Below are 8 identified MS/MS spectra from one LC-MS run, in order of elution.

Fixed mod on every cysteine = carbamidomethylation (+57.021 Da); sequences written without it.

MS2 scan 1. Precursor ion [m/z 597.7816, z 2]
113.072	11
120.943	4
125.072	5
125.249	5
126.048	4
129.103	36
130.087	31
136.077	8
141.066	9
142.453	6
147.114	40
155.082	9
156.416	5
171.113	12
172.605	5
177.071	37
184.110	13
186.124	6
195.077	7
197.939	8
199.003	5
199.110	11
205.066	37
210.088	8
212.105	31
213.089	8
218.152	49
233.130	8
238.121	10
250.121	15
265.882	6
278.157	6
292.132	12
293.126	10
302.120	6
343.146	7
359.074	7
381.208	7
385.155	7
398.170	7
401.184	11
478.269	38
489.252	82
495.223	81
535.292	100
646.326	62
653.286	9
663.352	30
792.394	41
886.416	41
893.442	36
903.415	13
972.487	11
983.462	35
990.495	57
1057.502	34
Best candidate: M(+15.99)GPTEQGPYAK
Match confidence: very strong, 99%
Alternative assignments: none close
PTMs: oxidation on M1
Explained intensity: 56%
Bond coverage: 8 of 10
Neutral mass: 1193.549 Da
Peak labels: 129.103: y1-H2O; 130.087: y1-NH3; 136.077: immonium Y; 141.066: b2-CH4SO; 147.114: y1; 155.082: int. GP; 171.113: int. PT-CO; 177.071: a2; 199.110: int. PT; 205.066: b2; 218.152: y2; 238.121: b3-CH4SO; 302.120: b3; 385.155: b4-H2O; 478.269: y4; 535.292: y5; 646.326: y6-NH3; 663.352: y6; 792.394: y7; 893.442: y8; 972.487: y9-H2O; 990.495: y9

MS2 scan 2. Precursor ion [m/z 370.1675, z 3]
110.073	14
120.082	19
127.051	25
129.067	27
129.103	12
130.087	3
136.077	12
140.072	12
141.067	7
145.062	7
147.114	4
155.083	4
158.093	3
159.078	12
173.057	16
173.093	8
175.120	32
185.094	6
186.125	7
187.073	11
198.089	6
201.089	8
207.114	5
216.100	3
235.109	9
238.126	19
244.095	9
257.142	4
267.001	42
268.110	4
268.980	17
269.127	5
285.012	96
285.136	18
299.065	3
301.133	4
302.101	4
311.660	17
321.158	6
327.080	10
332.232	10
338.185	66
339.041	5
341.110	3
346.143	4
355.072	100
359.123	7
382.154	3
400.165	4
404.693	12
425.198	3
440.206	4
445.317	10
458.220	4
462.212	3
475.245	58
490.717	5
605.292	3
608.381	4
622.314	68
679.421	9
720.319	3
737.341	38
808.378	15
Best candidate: GAGDADFHYR
Match confidence: very strong, 99%
Alternative assignments: none close
PTMs: none
Explained intensity: 53%
Bond coverage: 8 of 9
Neutral mass: 1107.481 Da
Peak labels: 110.073: immonium H; 120.082: immonium F; 129.067: b2; 136.077: immonium Y; 145.062: int. GD-CO; 158.093: a3; 159.078: int. DA-CO; 173.057: int. GD; 175.120: y1; 187.073: int. DA; 238.126: y3^2+; 244.095: int. AGD; 257.142: int. FH-CO; 285.136: int. FH; 301.133: int. HY; 302.101: int. DAD; 311.660: y4^2+; 321.158: y2-NH3; 338.185: y2; 359.123: int. GDAD; 400.165: int. DFH; 404.693: y6^2+; 458.220: y3-NH3; 462.212: y7^2+; 475.245: y3; 490.717: y8^2+; 605.292: y4-NH3; 622.314: y4; 720.319: y5-NH3; 737.341: y5; 808.378: y6

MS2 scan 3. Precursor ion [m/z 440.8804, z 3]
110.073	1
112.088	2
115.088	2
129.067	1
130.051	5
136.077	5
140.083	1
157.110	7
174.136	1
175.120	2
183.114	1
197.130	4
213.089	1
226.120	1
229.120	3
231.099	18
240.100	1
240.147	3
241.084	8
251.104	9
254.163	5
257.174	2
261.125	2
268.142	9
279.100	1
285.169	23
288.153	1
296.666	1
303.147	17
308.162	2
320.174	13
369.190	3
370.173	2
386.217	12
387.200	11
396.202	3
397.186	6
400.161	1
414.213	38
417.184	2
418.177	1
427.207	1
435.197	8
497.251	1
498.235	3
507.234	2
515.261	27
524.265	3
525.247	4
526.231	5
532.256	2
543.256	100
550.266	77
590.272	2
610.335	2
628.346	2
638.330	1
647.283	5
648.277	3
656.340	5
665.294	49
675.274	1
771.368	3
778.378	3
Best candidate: RQEEIDYRPD
Match confidence: very strong, 99%
Alternative assignments: none close
PTMs: none
Explained intensity: 86%
Bond coverage: 7 of 9
Neutral mass: 1319.619 Da
Peak labels: 112.088: immonium R-NH3; 136.077: immonium Y; 213.089: y2-H2O; 229.120: int. ID; 231.099: y2; 251.104: int. DY-CO; 254.163: int. RP; 257.174: a2; 268.142: b2-NH3; 279.100: int. DY; 285.169: b2; 303.147: y7^3+; 320.174: int. YR; 369.190: y3-H2O; 370.173: y3-NH3; 386.217: a3; 387.200: y3; 396.202: b3-H2O; 397.186: b3-NH3; 414.213: b3; 515.261: a4; 525.247: b4-H2O; 526.231: b4-NH3; 532.256: y4-H2O; 543.256: b4; 550.266: y4; 628.346: a5; 638.330: b5-H2O; 647.283: y5-H2O; 656.340: b5; 665.294: y5; 771.368: b6; 778.378: y6

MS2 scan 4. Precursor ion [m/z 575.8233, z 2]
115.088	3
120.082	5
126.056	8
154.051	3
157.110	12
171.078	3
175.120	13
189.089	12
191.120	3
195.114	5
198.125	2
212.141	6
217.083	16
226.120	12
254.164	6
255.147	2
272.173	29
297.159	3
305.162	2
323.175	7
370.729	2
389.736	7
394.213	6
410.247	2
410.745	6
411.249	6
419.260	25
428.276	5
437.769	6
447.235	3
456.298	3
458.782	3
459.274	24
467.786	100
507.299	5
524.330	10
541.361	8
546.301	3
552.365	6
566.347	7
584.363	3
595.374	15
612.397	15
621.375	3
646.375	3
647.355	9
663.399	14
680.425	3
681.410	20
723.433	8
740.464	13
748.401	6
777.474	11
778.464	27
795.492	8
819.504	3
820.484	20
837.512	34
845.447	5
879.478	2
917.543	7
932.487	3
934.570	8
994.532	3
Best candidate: SEPPQALRPR
Match confidence: very strong, 99%
Alternative assignments: none close
PTMs: none
Explained intensity: 73%
Bond coverage: 8 of 9
Neutral mass: 1149.632 Da
Peak labels: 157.110: y1-H2O; 175.120: y1; 189.089: a2; 195.114: int. PP; 198.125: int. PQ-CO; 217.083: b2; 226.120: int. PQ; 254.164: y2-H2O; 255.147: y2-NH3; 272.173: y2; 297.159: int. PQA; 323.175: int. PPQ; 370.729: y6^2+; 394.213: int. PPQA; 410.745: y7-NH3^2+; 411.249: y3-NH3; 419.260: y7^2+; 428.276: y3; 459.274: y8-NH3^2+; 467.786: y8^2+; 507.299: int. PPQAL; 524.330: y4-NH3; 541.361: y4; 566.347: int. PQALR; 595.374: y5-NH3; 612.397: y5; 663.399: int. PPQALR; 723.433: y6-NH3; 740.464: y6; 820.484: y7-NH3; 837.512: y7; 879.478: b8; 917.543: y8-NH3; 934.570: y8

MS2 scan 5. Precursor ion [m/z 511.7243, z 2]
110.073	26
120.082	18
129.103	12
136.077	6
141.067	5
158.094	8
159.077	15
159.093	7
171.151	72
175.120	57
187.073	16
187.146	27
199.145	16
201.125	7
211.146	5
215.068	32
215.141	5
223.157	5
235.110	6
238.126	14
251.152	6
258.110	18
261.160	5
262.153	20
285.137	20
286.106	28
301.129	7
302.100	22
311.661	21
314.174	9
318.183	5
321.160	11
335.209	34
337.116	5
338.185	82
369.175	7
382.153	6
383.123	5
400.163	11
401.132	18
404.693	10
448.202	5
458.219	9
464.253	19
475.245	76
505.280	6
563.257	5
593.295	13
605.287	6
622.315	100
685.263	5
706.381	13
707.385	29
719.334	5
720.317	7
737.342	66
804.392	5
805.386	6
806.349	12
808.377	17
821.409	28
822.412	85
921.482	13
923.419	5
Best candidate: (+42.01)-GDADFHYR
Match confidence: very strong, 99%
Alternative assignments: none close
PTMs: acetylation on the N-terminus
Explained intensity: 57%
Bond coverage: 6 of 7
Neutral mass: 1021.434 Da
Peak labels: 110.073: immonium H; 120.082: immonium F; 136.077: immonium Y; 158.094: y1-NH3; 175.120: y1; 187.073: a2; 215.068: b2; 258.110: a3; 285.137: int. FH; 286.106: b3; 302.100: int. DAD; 311.661: y4^2+; 321.160: y2-NH3; 338.185: y2; 369.175: y5^2+; 383.123: b4-H2O; 400.163: int. DFH; 401.132: b4; 404.693: y6^2+; 448.202: int. FHY; 458.219: y3-NH3; 475.245: y3; 605.287: y4-NH3; 622.315: y4; 685.263: b6; 719.334: y5-H2O; 720.317: y5-NH3; 737.342: y5; 808.377: y6

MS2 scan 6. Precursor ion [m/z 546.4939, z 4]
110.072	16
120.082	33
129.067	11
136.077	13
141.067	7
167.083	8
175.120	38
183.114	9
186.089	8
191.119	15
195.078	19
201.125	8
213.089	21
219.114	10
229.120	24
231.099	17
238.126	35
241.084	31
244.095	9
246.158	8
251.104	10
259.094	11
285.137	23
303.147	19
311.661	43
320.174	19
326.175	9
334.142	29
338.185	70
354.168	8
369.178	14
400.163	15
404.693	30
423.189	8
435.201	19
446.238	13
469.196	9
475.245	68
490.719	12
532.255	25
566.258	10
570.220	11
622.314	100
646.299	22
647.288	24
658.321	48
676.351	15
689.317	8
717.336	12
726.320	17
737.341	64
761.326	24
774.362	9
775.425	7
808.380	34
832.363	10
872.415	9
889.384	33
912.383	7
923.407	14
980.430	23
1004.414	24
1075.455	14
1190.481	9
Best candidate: EEIDYRPDGGAGDADFHYR
Match confidence: very strong, 99%
Alternative assignments: none close
PTMs: none
Explained intensity: 69%
Bond coverage: 10 of 18
Neutral mass: 2181.946 Da
Peak labels: 110.072: immonium H; 120.082: immonium F; 129.067: int. GA; 136.077: immonium Y; 175.120: y1; 186.089: int. GGA; 201.125: int. ID-CO; 213.089: int. PD; 229.120: int. ID; 231.099: a2; 238.126: y3^2+; 241.084: b2-H2O; 244.095: int. AGD; 259.094: b2; 285.137: int. FH; 303.147: y4-NH3^2+; 311.661: y4^2+; 320.174: y2-H2O; 334.142: int. ADF; 338.185: y2; 354.168: b3-H2O; 369.178: y5^2+; 400.163: int. DFH; 404.693: y6^2+; 435.201: int. DYR; 469.196: b4-H2O; 475.245: y3; 490.719: y8^2+; 532.255: int. DYRP; 566.258: y15^3+; 622.314: y4; 737.341: y5; 808.380: y6; 923.407: y7; 980.430: y8

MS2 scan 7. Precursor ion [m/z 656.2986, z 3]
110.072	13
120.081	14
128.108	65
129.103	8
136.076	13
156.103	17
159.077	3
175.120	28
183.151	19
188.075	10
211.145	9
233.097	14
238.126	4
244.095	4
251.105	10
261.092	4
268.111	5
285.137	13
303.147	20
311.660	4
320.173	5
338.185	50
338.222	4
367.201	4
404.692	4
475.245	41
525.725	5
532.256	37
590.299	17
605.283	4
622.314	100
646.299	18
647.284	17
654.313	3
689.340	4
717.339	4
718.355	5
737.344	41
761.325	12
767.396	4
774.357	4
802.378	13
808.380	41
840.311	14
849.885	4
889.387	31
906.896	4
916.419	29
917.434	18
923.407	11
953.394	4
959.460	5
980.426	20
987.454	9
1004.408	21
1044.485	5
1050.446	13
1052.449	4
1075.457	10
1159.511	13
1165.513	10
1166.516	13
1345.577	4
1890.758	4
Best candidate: (+42.01)-IDYRPDGGAGDADFHYR
Match confidence: very strong, 99%
Alternative assignments: none close
PTMs: acetylation on the N-terminus
Explained intensity: 70%
Bond coverage: 12 of 16
Neutral mass: 1965.874 Da
Peak labels: 110.072: immonium H; 120.081: immonium F; 128.108: a1; 136.076: immonium Y; 156.103: b1; 175.120: y1; 238.126: y3^2+; 244.095: int. AGD; 285.137: int. FH; 303.147: y4-NH3^2+; 311.660: y4^2+; 320.173: y2-H2O; 338.185: y2; 404.692: y6^2+; 475.245: y3; 532.256: int. DYRP; 590.299: b4; 605.283: y4-NH3; 622.314: y4; 737.344: y5; 802.378: b6; 808.380: y6; 916.419: b8; 923.407: y7; 959.460: a9; 980.426: y8; 987.454: b9; 1044.485: b10; 1159.511: b11; 1165.513: y11; 1166.516: y11 M+1; 1345.577: b13

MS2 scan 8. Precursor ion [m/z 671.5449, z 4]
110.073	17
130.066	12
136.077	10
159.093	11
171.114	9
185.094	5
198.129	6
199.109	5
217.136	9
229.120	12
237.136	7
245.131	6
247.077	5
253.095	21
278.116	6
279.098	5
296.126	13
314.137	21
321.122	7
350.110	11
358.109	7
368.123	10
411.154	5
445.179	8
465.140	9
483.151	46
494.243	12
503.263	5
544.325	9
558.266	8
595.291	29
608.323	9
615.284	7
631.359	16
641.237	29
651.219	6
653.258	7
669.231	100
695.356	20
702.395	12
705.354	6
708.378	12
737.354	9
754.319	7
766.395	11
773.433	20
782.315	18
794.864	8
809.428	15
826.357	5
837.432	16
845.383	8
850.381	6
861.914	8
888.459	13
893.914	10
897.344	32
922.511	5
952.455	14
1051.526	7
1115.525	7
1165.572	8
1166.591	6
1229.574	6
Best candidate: HDDDWIDPTDMLNYDAASGTM(+15.99)RK
Match confidence: very strong, 99%
Alternative assignments: none close
PTMs: oxidation on M21
Explained intensity: 80%
Bond coverage: 16 of 22
Neutral mass: 2682.150 Da
Peak labels: 110.073: immonium H; 136.077: immonium Y; 159.093: immonium W; 171.114: int. PT-CO; 199.109: int. PT; 229.120: int. ID; 245.131: int. ML; 247.077: int. DM; 253.095: b2; 278.116: int. NY; 279.098: int. YD; 296.126: int. DPT-H2O; 314.137: int. DPT; 350.110: b3-H2O; 368.123: b3; 445.179: int. PTDM; 465.140: b4-H2O; 483.151: b4; 544.325: y5-CH4SO; 558.266: y10^2+; 608.323: y5; 615.284: y11^2+; 631.359: y6-CH4SO; 641.237: a5; 651.219: b5-H2O; 669.231: b5; 695.356: y6; 702.395: y7-CH4SO; 705.354: y13-CH4SO^2+; 737.354: y13^2+; 754.319: a6; 766.395: y7; 773.433: y8-CH4SO; 782.315: b6; 794.864: y14^2+; 837.432: y8; 845.383: y15^2+; 861.914: y16-CH4SO^2+; 888.459: y9-CH4SO; 893.914: y16^2+; 897.344: b7; 952.455: y9; 1051.526: y10-CH4SO; 1115.525: y10; 1165.572: y11-CH4SO; 1229.574: y11

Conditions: Species of origin: Homo sapiens. Fragmented by HCD.